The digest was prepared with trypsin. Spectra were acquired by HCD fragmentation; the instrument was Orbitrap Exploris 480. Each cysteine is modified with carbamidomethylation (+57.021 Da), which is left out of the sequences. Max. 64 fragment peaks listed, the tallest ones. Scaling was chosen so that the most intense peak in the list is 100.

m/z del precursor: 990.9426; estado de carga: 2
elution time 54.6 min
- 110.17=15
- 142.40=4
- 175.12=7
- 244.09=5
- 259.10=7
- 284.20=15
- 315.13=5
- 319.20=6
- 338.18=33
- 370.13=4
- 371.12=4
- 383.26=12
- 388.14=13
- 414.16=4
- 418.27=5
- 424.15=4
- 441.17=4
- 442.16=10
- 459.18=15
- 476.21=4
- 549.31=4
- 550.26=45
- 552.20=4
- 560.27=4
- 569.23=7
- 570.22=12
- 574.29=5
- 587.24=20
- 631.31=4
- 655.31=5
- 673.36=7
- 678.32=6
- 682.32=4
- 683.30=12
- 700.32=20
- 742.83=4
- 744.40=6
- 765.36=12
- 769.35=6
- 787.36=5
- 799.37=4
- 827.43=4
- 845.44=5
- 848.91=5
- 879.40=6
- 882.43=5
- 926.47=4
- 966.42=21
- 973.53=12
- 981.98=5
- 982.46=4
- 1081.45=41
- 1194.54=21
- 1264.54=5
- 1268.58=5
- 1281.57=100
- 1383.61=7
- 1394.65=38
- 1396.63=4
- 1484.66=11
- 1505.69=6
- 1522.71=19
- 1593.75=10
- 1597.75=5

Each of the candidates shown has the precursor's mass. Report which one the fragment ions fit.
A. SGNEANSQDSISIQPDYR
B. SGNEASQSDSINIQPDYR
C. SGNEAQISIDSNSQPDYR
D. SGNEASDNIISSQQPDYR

SGNEAQISIDSNSQPDYR, candidate C.

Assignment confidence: 99%
Marked peaks: 175.12 (y1); 244.09 (int. NE); 259.10 (b3); 315.13 (int. NEA); 338.18 (y2); 370.13 (b4-18); 371.12 (b4-17); 388.14 (b4); 441.17 (b5-18); 442.16 (b5-17); 459.18 (b5); 550.26 (y4); 569.23 (b6-18); 570.22 (b6-17); 587.24 (b6); 678.32 (y5); 682.32 (b7-18); 683.30 (b7-17); 700.32 (b7); 769.35 (b8-18); 787.36 (b8); 879.40 (y7); 882.43 (b9-18); 966.42 (y8); 1081.45 (y9); 1194.54 (y10); 1264.54 (y11-17); 1281.57 (y11); 1394.65 (y12); 1505.69 (y13-17); 1522.71 (y13); 1593.75 (y14)